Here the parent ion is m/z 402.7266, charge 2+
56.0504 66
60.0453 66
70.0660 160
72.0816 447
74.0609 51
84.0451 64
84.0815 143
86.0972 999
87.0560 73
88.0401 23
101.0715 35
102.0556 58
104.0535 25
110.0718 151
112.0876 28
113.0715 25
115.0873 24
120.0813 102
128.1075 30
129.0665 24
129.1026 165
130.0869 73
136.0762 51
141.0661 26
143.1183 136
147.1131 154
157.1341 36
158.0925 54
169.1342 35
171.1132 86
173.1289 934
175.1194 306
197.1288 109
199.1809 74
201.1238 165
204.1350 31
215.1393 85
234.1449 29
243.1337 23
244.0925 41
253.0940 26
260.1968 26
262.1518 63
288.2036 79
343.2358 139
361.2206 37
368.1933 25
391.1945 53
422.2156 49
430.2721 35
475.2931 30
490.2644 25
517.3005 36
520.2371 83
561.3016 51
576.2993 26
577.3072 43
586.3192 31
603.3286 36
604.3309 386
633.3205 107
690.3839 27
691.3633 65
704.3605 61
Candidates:
1. SLSSSPVK (0.99)
Modifications: none
Monoisotopic mass: 803.4389 Da
Share of listed intensity explained: 60%
Cleavages seen: 5 of 7
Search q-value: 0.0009
Neutral mass: 803.439 Da
Order taken from the database: S1-L2, P6-V7
Matched peaks:
ion	m/z
y(1)	147.1131
y(3)	343.2358
y(4)	430.2721
y(5)	517.3005
y(6)	604.3309
b(2)	201.1238
y(1)-H2O	129.1026
y(1)-NH3	130.0869
y(6)-H2O	586.3192
a(1)	60.0453
a(2)	173.1289
internal-PV-CO	169.1342
internal-PV	197.1288
imm P	70.0660
imm V	72.0816
imm K-NH3	84.0815
imm L/I	86.0972

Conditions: Sample origin: Mus musculus. The sample: material: whole brain; genotype: wild type (Grb2 fl/fl control). Proteins were proteolysed with trypsin. Run on Q Exactive Plus, fragmented with HCD.